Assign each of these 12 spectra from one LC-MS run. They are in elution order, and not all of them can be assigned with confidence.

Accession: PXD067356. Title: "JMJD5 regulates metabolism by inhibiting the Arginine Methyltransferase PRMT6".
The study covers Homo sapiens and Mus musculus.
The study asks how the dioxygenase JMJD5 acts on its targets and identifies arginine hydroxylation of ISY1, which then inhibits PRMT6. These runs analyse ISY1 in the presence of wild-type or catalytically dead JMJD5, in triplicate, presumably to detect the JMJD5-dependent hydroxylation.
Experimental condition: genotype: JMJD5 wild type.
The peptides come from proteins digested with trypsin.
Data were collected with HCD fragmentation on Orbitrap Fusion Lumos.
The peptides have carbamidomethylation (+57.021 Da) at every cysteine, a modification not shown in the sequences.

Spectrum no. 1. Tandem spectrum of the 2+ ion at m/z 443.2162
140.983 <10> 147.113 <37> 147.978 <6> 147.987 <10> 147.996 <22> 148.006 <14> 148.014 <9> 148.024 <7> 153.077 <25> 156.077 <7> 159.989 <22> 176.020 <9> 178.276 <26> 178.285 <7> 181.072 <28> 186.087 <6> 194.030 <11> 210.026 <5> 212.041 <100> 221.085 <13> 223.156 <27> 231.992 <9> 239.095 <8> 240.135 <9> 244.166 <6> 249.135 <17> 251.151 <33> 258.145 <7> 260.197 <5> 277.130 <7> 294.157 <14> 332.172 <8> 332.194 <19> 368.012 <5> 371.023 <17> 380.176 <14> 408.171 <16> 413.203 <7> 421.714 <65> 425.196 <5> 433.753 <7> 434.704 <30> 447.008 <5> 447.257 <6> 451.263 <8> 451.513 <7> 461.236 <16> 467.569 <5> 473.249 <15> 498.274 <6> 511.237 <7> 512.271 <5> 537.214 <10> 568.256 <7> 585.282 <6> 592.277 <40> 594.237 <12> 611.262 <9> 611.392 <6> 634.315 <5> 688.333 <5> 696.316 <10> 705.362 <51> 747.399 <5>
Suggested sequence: (carb)-HLMEGQK
ID confidence: 85%
Chemical formula: C36H60N12O12S
Calculated monoisotopic mass: 884.4174 Da
Matched intensity: 30%
Residues whose order the peaks leave open: none
Annotated peaks: y6 at 705.362 | y5 at 592.277 | y1 at 147.113 | parent-NH3++ at 434.704 | b1 at 181.072 | a1 at 153.077 | y3 at 332.194 | y4 at 461.236 | b2 at 294.157 | b5 at 611.262 | y2-NH3 at 258.145 | y6-NH3 at 688.333 | b3 at 425.196

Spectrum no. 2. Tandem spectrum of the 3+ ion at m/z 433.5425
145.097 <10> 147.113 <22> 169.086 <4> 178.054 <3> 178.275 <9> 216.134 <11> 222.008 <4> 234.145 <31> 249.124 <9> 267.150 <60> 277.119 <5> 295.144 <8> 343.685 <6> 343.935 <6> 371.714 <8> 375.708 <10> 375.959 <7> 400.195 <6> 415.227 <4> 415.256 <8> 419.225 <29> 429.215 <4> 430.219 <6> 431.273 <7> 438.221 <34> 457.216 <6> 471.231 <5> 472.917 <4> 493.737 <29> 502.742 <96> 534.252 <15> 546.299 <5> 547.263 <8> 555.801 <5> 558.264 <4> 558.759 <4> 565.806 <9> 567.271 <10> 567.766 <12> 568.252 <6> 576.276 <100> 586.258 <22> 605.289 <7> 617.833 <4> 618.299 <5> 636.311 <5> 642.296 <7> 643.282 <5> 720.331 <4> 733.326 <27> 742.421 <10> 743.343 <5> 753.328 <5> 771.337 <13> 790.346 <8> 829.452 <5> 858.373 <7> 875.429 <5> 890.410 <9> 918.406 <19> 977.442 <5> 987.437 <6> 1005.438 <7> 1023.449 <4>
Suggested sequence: FFENRAN(deam)GQSK
ID confidence: 99%
Chemical formula: C56H83N17O19
Calculated monoisotopic mass: 1297.6051 Da
Matched intensity: 62%
Residues whose order the peaks leave open: N4-R5, G8-Q9
Annotated peaks: y10++ at 576.276 | y9++ at 502.742 | a2 at 267.150 | y8++ at 438.221 | y2 at 234.145 | y4 at 419.225 | y9-H2O++ at 493.737 | y1 at 147.113 | y5 at 534.252 | y10-NH3++ at 567.766 | y2-H2O at 216.134 | y10-H2O++ at 567.271 | int(FE-CO) at 249.124 | b2 at 295.144 | int(FENR) at 547.263 | y6 at 605.289 | int(ENR) at 400.195 | int(NRAN(deam)) at 457.216 | int(FE) at 277.119 | y8 at 875.429 | int(ENRA) at 471.231 | y8-H2O++ at 429.215

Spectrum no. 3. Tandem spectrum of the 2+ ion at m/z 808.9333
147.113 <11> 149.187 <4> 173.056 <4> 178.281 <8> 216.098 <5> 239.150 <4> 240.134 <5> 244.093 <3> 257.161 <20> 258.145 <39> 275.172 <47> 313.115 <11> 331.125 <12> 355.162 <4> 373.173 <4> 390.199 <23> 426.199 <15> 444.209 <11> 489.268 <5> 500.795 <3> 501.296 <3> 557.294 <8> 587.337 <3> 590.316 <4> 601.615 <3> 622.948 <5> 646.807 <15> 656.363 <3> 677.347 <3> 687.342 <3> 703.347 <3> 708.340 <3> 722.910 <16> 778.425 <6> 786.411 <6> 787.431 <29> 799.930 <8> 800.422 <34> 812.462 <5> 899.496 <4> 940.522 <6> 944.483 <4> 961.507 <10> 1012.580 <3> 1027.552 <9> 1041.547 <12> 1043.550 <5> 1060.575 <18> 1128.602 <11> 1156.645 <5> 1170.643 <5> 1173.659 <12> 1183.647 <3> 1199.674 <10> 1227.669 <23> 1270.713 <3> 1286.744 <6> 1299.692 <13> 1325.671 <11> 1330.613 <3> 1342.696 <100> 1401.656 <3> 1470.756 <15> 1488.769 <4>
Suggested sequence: (carb)-EGTLIVRQSTVDQK
ID confidence: 90%
Chemical formula: C67H117N21O25
Calculated monoisotopic mass: 1615.8529 Da
Matched intensity: 77%
Residues whose order the peaks leave open: G2-T3
Annotated peaks: b12 at 1342.696 | y2 at 275.172 | y2-NH3 at 258.145 | parent-NH3++ at 800.422 | y3 at 390.199 | b11 at 1227.669 | y2-H2O at 257.161 | y9 at 1060.575 | y13++ at 722.910 | b13 at 1470.756 | b4-H2O at 426.199 | y10 at 1173.659 | b3 at 331.125 | y1 at 147.113 | b4 at 444.209 | b10 at 1128.602 | b12-NH3 at 1325.671 | b3-H2O at 313.115 | y8 at 961.507 | a11 at 1199.674 | b9 at 1027.552 | parent-H2O++ at 799.930 | b5 at 557.294 | y11 at 1286.744 | b8 at 940.522 | int(QS) at 216.098 | b7 at 812.462 | y9-NH3 at 1043.550 | y4 at 489.268 | y8-NH3 at 944.483 | b1 at 173.056 | y5 at 590.316 | y3-NH3 at 373.173 | y6 at 677.347 | b6 at 656.363 | y10++ at 587.337 | int(DQ) at 244.093

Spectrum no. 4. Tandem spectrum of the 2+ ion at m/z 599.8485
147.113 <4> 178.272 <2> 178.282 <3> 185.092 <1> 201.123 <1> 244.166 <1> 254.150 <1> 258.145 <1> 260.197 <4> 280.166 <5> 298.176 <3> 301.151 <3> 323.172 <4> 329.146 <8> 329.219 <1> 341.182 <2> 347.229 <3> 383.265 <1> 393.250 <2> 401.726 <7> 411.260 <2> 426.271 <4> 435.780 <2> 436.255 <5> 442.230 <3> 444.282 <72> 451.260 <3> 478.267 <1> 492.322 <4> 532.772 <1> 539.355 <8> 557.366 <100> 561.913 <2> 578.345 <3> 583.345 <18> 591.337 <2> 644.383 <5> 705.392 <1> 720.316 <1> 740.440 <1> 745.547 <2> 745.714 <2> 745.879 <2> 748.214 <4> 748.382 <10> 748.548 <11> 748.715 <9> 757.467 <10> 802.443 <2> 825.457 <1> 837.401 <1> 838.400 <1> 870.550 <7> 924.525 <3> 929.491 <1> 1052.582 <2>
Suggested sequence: (carb)-GDLLLNRVQK
ID confidence: 80%
Annotated peaks: y6 at 757.467 | b3 at 329.146 | y7 at 870.550 | y5 at 644.383 | y1 at 147.113 | y8++ at 492.322 | a3 at 301.151 | b8 at 924.525 | b4 at 442.230 | b9 at 1052.582 | parent-NH3++ at 591.337 | y7++ at 435.780 | y6-NH3 at 740.440 | y2-NH3 at 258.145 | b7 at 825.457

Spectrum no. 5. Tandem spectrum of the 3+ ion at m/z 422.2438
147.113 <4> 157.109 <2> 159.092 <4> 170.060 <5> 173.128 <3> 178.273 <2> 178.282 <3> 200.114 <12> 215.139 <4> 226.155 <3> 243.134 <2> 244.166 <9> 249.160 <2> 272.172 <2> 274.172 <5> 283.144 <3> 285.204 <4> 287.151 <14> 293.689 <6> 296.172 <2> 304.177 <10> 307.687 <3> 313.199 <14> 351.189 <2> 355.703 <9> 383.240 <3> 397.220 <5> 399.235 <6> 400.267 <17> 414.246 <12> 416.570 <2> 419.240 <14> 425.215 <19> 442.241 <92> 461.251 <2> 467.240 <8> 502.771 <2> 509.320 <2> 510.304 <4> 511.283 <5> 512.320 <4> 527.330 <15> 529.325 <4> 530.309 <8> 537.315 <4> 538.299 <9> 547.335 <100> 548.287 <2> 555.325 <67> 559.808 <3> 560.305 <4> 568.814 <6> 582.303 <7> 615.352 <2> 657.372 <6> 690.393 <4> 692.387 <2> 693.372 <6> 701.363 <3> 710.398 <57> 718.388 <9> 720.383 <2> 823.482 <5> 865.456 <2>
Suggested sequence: (carb)-RLELYFRPK
ID confidence: 85%
Chemical formula: C59H93N17O14
Calculated monoisotopic mass: 1263.7088 Da
Matched intensity: 82%
Residues whose order the peaks leave open: none
Annotated peaks: y4 at 547.335 | b3 at 442.241 | b4 at 555.325 | y5 at 710.398 | b3-NH3 at 425.215 | y3 at 400.267 | a4 at 527.330 | b2 at 313.199 | b1 at 200.114 | a3 at 414.246 | int(FR) at 304.177 | y2 at 244.166 | y5++ at 355.703 | b5 at 718.388 | b4-NH3 at 538.299 | y4-NH3 at 530.309 | int(YFR) at 467.240 | y5-NH3 at 693.372 | y6 at 823.482 | b7++ at 511.283 | y4++ at 274.172 | y4-H2O at 529.325 | a2 at 285.204 | b4-H2O at 537.315 | int(LE-CO) at 215.139 | y1 at 147.113 | a5 at 690.393 | y2-H2O at 226.155 | y3-NH3 at 383.240 | b5-NH3 at 701.363 | b8++ at 559.808 | int(LE) at 243.134 | b2-NH3 at 296.172 | parent-NH3+++ at 416.570 | b7-NH3++ at 502.771 | b6 at 865.456

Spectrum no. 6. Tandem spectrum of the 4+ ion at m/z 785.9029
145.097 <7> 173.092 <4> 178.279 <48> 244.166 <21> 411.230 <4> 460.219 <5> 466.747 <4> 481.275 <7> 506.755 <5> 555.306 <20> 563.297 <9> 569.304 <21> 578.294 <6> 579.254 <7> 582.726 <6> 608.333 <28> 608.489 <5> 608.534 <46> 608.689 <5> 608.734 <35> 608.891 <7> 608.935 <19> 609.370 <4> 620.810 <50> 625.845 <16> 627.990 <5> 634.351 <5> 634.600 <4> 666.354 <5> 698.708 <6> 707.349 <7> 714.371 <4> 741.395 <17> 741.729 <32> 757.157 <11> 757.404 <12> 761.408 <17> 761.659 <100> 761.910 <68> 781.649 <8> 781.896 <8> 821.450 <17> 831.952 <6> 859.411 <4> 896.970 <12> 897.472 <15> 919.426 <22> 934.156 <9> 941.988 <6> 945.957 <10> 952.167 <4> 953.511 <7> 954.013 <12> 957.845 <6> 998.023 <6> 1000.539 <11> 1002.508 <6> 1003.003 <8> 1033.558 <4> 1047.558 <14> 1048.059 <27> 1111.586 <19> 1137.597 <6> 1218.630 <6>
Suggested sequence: TADSLRVLSGHLMQTRDLVQPDKPAS(ph)PK
ID confidence: 85%
Chemical formula: C131H223N40O45PS
Calculated monoisotopic mass: 3139.5849 Da
Matched intensity: 41%
Residues whose order the peaks leave open: T1-A2, D3-G10, M13-D17, P21-D22, P24-S26, P27-K28
Annotated peaks: b20+++ isotope at 741.729 | b19++ isotope at 1048.059 | y8 at 919.426 | y2 at 244.166 | b11++ at 569.304 | b20++ at 1111.586 | y8-H3PO4 at 821.450 | b20+++ at 741.395 | parent-H3PO4++++ at 761.408 | b12++ at 625.845 | y16-H3PO4++ isotope at 897.472 | b19++ at 1047.558 | y17-H3PO4++ isotope at 954.013 | y16-H3PO4++ at 896.970 | b10 at 1000.539 | y16++ at 945.957 | parent-NH3++++ at 781.649 | parent-NH3++++ isotope at 781.896 | y17++ isotope at 1003.003 | y5 at 579.254 | y17-H3PO4++ at 953.511 | y5-H3PO4 at 481.275 | y6 at 707.349 | a2 at 145.097 | b19+++ at 698.708 | b18++ at 998.023 | b11 at 1137.597 | y17++ at 1002.508 | y8++ at 460.219 | b17+++ at 627.990 | y8-H3PO4++ at 411.230 | y6-H3PO4 at 609.370 | b2 at 173.092

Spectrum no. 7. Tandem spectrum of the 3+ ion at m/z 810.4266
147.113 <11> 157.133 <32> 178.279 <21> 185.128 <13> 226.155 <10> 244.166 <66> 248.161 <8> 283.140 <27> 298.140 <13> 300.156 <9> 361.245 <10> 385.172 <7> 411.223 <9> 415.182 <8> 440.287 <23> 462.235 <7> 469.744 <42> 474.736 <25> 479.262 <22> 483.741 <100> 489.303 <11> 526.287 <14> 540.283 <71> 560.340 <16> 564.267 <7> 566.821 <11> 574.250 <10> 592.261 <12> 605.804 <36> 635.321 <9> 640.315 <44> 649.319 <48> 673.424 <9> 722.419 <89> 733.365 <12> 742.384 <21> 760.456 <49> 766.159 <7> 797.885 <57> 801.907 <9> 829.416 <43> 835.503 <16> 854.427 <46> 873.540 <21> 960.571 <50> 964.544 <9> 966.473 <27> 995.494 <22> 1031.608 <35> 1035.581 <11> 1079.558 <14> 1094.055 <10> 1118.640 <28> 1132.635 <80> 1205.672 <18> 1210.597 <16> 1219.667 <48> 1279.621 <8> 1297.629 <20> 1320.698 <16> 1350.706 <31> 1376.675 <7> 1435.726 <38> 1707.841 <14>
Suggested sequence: (carb)-VSRNLESHLMSPAEIPGQPVPK
ID confidence: 30%
Annotated peaks: b8++ at 483.741 | y7 at 722.419 | y11 at 1132.635 | b9++ at 540.283 | y2 at 244.166 | b14++ at 797.885 | b11++ at 649.319 | y12 at 1219.667 | b15++ at 854.427 | b11-H2O++ at 640.315 | b7 at 829.416 | b10++ at 605.804 | y13 at 1350.706 | int(PGQ) at 283.140 | b8 at 966.473 | b8-H2O++ at 474.736 | y4 at 440.287 | int(PGQPV) at 479.262 | b18++ at 995.494 | b6 at 742.384 | b11 at 1297.629 | b10 at 1210.597 | y8 at 835.503 | b9 at 1079.558 | b15 at 1707.841 | int(PAE) at 298.140 | b13++ at 733.365 | y1 at 147.113 | y10 at 1035.581 | y11++ at 566.821 | y2-H2O at 226.155 | y9 at 964.544 | int(PAEI) at 411.223 | b11-H2O at 1279.621 | b12-H2O at 1376.675 | int(SPAE) at 385.172

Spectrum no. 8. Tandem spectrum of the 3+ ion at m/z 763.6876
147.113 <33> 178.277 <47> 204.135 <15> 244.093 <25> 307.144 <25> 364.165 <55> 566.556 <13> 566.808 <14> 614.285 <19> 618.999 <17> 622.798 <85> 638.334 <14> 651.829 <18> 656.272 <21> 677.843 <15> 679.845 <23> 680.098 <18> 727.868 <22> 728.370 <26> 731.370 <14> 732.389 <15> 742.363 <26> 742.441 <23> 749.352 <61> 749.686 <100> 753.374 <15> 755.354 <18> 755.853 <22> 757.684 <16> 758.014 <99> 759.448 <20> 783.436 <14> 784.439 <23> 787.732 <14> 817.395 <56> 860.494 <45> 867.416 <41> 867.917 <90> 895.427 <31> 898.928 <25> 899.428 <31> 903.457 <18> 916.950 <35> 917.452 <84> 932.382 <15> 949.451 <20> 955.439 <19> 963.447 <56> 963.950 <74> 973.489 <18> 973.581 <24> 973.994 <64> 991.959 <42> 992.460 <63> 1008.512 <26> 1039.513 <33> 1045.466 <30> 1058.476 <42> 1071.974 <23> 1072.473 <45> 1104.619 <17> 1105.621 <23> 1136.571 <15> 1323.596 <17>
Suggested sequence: (carb)-LSSERERVEDLFEYEGCK
ID confidence: 30%
Annotated peaks: parent-NH3+++ at 758.014 | b10++ at 622.798 | b15++ isotope at 963.950 | b16++ isotope at 992.460 | b13++ at 817.395 | b15++ at 963.447 | y3 at 364.165 | b17++ isotope at 1072.473 | b16++ at 991.959 | y17-NH3++ at 1058.476 | y1 at 147.113 | b14++ isotope at 899.428 | y8 at 1045.466 | y2 at 307.144 | b14++ at 898.928 | b17++ at 1071.974 | y5 at 656.272 | b10-NH3++ at 614.285 | parent-H2O+++ at 757.684 | y7 at 932.382

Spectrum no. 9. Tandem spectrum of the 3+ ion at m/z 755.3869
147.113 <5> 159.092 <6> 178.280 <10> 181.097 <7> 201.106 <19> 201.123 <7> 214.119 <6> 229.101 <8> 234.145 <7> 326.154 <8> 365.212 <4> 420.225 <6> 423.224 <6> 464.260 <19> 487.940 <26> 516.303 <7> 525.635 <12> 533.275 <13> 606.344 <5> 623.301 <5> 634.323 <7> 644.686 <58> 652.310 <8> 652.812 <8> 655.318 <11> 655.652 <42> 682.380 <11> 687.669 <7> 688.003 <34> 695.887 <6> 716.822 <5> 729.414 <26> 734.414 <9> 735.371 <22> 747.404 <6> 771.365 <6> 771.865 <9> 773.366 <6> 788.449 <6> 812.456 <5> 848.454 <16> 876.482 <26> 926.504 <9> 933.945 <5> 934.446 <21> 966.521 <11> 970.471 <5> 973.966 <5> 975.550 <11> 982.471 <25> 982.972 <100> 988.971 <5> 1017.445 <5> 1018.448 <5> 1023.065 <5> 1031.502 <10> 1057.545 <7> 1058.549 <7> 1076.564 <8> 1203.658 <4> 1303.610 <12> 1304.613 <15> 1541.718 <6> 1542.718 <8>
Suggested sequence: VTLNRDINMMDILTTPSMAK
ID confidence: 99%
Chemical formula: C95H166N26O31S3
Calculated monoisotopic mass: 2263.1374 Da
Matched intensity: 18%
Residues whose order the peaks leave open: V1-T2, L3-I7, P16-A19
Annotated peaks: y7 at 735.371 | y8 at 848.454 | b11 isotope at 1304.613 | y5 at 533.275 | b11 at 1303.610 | b8 at 926.504 | b11++ isotope at 652.812 | b11++ at 652.310 | y10 at 1076.564 | y10-H2O at 1058.549 | y6 at 634.323 | b9 at 1057.545 | b2 at 201.123 | y1 at 147.113 | b7 at 812.456

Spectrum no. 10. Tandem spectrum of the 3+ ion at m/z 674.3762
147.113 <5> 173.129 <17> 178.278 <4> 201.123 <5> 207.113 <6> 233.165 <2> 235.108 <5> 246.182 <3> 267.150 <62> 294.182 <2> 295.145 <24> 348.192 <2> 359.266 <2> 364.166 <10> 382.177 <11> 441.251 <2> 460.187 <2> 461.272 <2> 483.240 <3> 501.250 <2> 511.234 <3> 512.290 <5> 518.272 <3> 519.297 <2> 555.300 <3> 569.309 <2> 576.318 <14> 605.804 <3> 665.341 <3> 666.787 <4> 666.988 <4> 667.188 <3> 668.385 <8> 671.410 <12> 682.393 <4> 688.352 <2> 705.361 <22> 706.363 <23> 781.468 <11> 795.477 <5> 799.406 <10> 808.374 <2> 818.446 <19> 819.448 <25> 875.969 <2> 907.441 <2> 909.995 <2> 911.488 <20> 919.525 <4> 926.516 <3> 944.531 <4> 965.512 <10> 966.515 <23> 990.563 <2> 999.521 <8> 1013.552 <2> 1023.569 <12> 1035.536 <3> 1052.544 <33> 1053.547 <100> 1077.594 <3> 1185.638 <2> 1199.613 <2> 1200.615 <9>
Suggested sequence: (carb)-NRQILLYSATFPLSVQK
ID confidence: 30%
Annotated peaks: y6 at 671.410 | b6 at 781.468 | b5 at 668.385 | y1 at 147.113 | y8 at 919.525 | b7 at 944.531 | b4 at 555.300 | y10 at 1077.594 | b7-H2O at 926.516 | b10-H2O at 1185.638 | y9 at 990.563 | y4 at 461.272 | b8-H2O at 1013.552

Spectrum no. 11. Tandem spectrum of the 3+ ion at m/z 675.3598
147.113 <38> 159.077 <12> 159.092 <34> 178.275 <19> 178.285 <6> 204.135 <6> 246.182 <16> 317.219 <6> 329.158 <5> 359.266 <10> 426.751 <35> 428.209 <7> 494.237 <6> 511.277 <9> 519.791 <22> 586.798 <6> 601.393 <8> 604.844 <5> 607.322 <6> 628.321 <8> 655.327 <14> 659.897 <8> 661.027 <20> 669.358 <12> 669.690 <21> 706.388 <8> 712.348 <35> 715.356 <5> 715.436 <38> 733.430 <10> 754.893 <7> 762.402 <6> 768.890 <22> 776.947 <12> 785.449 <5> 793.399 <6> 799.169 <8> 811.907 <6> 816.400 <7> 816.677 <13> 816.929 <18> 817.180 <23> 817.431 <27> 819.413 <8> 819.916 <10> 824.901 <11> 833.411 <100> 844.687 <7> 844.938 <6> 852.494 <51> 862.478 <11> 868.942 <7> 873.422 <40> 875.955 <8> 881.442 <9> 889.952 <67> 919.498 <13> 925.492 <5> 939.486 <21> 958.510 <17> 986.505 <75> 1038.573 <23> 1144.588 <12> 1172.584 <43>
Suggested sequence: (carb)-ERWLSTGLWHNLELVK
ID confidence: 35%
Annotated peaks: b13++ at 833.411 | b8 at 986.505 | b14++ at 889.952 | y7 at 852.494 | b9 at 1172.584 | b7 at 873.422 | y1 at 147.113 | y6 at 715.436 | b11++ at 712.348 | y7++ at 426.751 | imm(W) at 159.092 | y8 at 1038.573 | y8++ at 519.791 | b12++ at 768.890 | b15++ at 939.486 | parent-NH3+++ at 669.690 | a8 at 958.510 | y2 at 246.182 | b10++ at 655.327 | int(TG) at 159.077 | parent-H2O+++ at 669.358 | a9 at 1144.588 | b13-NH3++ at 824.901 | y3 at 359.266 | b14-NH3++ at 881.442 | y8-NH3++ at 511.277 | b4 at 628.321 | y5 at 601.393 | b6 at 816.400 | b7-H2O++ at 428.209 | int(HNLE) at 494.237 | b9++ at 586.798 | b2 at 329.158 | y10++ at 604.844 | b5 at 715.356

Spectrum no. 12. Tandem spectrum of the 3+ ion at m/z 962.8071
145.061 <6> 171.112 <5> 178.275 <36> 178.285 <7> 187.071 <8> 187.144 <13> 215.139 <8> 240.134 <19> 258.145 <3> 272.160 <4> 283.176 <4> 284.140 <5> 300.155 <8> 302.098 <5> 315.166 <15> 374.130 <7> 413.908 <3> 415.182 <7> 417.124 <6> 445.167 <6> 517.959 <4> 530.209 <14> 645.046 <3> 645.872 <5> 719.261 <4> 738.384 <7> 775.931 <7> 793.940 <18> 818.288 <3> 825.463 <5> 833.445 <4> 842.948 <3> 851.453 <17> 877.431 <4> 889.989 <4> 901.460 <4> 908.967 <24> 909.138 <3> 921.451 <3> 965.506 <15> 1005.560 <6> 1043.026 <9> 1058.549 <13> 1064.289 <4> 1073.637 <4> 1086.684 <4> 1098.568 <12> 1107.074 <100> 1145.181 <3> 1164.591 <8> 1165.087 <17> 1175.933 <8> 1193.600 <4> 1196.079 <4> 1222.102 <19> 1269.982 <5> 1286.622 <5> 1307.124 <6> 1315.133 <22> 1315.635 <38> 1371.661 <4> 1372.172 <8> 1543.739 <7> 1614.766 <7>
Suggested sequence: (carb)-TLGEDDPWLDDTAAWIERSRQLQK
ID confidence: 40%
Annotated peaks: y18++ at 1107.074 | y22++ isotope at 1315.635 | y15++ at 908.967 | y22++ at 1315.133 | b2-H2O at 240.134 | y20++ at 1222.102 | y13++ at 793.940 | y19++ isotope at 1165.087 | y14++ at 851.453 | y16++ at 965.506 | b3 at 315.166 | y17++ at 1058.549 | y18-NH3++ at 1098.568 | y19++ at 1164.591 | int(LGE) at 300.155 | int(GE) at 187.071 | int(LGED) at 415.182 | int(GEDD) at 417.124 | b1 at 145.061 | int(PW) at 284.140 | int(LG) at 171.112 | int(GED) at 302.098 | y21++ at 1286.622 | b2 at 258.145 | y14-NH3++ at 842.948